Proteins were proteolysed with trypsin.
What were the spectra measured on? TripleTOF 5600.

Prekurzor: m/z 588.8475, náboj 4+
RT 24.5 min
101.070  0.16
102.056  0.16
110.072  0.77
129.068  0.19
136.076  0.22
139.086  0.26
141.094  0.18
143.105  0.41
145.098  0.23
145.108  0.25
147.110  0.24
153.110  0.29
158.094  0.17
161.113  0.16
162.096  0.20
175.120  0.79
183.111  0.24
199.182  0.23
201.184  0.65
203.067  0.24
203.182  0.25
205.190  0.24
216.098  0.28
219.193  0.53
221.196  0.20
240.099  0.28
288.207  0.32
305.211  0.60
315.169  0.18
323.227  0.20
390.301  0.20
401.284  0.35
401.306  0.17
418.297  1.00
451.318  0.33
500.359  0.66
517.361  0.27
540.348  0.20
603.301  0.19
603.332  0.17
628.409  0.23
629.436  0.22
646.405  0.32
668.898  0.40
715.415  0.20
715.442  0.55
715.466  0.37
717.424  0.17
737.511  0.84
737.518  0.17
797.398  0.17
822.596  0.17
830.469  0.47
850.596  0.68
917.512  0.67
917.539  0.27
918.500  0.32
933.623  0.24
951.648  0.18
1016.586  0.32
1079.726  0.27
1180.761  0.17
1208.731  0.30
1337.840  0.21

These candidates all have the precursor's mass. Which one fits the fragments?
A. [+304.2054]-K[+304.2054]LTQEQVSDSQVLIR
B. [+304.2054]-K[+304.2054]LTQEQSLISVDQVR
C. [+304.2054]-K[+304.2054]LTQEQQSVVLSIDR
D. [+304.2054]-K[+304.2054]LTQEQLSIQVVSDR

Choose A, [+304.2054]-K[+304.2054]LTQEQVSDSQVLIR. The b and y ion matches total 15 for A, 8 for B, 8 for C and 8 for D.

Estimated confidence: confident
Ions assigned: {"Imm-Q": 101.070, "Imm-E": 102.056, "y1-NH3": 158.094, "y1": 175.120, "y2": 288.207, "cleaved tag": 305.211, "y3": 401.284, "y4": 500.359, "b4 2+": 540.348, "y5": 628.409, "b6 2+": 668.898, "y6": 715.442, "b1": 737.511, "a2": 822.596, "y7": 830.469, "b2": 850.596, "y8": 917.512, "b11-NH3 2+": 918.500, "b3-H2O": 933.623, "b3": 951.648, "y9": 1016.586, "b5": 1208.731}